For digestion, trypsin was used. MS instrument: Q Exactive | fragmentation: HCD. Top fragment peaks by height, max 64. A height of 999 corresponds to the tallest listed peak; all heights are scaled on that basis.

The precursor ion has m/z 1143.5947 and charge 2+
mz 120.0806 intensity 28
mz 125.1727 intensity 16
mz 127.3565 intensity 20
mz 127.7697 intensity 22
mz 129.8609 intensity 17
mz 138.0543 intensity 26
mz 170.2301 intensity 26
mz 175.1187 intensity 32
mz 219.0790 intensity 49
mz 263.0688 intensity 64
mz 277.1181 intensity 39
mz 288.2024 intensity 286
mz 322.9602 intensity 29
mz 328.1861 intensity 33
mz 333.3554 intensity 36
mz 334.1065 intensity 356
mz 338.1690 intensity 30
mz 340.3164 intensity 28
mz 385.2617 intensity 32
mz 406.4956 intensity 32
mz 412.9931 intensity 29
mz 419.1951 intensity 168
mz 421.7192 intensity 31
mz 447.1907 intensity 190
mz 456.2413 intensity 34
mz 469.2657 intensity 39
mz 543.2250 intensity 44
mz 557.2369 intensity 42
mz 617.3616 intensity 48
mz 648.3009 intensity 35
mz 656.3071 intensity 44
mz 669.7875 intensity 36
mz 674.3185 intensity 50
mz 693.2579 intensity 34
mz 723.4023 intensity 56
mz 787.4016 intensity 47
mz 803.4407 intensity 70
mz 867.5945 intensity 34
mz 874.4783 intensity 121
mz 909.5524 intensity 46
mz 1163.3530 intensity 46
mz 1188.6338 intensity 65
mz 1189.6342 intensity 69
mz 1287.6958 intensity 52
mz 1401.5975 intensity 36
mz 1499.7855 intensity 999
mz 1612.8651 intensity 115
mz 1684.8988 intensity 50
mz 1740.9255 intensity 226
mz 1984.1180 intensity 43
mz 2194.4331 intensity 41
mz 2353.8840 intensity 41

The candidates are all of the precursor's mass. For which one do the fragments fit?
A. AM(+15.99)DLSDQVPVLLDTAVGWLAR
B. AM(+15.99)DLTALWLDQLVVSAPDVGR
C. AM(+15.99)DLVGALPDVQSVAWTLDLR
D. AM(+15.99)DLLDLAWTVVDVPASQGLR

The answer is C. Ion matches (b and y): 4 for A, 4 for B, 15 for C and 5 for D.

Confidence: secure, 99%
Annotated peaks: 175.1187 y1; 219.0790 b2; 263.0688 internal M(+15.99)D; 288.2024 y2; 328.1861 internal DLV; 334.1065 b3; 419.1951 a4; 447.1907 b4; 617.3616 y5; 656.3071 b7-H2O; 674.3185 b7; 723.4023 b8-CH4SO; 787.4016 b8; 803.4407 y6; 874.4783 y7; 1188.6338 y10; 1189.6342 y10 M+1; 1287.6958 y11; 1499.7855 y13; 1612.8651 y14; 1740.9255 y16